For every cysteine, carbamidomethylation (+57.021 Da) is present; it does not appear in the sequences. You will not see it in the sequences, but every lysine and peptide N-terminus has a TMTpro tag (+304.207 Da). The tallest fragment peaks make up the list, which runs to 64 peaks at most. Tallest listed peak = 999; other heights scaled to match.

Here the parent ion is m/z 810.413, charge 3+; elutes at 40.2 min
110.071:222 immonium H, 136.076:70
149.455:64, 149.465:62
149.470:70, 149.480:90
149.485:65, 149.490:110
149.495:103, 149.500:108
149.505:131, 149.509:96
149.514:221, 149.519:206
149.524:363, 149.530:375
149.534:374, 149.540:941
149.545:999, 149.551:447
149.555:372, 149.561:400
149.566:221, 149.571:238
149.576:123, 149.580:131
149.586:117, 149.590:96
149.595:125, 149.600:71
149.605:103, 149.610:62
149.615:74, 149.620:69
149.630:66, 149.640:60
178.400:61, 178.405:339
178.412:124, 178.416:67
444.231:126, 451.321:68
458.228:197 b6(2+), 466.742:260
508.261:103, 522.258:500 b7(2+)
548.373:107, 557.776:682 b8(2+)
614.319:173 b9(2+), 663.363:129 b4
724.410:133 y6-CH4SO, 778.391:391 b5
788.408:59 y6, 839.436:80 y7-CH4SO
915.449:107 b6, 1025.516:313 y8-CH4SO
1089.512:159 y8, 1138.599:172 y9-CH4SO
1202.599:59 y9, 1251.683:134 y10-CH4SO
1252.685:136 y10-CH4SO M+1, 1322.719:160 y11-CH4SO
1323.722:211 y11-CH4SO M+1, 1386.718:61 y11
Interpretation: TAADDHQALIWDIQQM[Oxidation]PR
Estimated confidence: 85%
Competing matches: something else - 15%
Modifications: oxidation on M16
Calculated monoisotopic mass: 2428.2130 Da
Explained intensity: 32%
Bonds covered: 8 of 17
From protein: DDB1- and CUL4-associated factor 7 (DCAF7, P61962)
Protein positions: 284-301
Taxon: Homo sapiens

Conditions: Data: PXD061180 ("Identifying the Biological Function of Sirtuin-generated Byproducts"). The biological source of the sample is Homo sapiens. Experimental condition: strain: HCT116; material: cell lysate; extract: soluble fraction after 48-58 °C heat gradient; multiplexed treatments: water control, O-acetyl-ADP-ribose, ADP-ribose, nicotinamide, NAD, AMP (1 mM each). Digestion of the proteins employed trypsin. The instrument was Orbitrap Fusion Lumos, and the fragmentation method was HCD.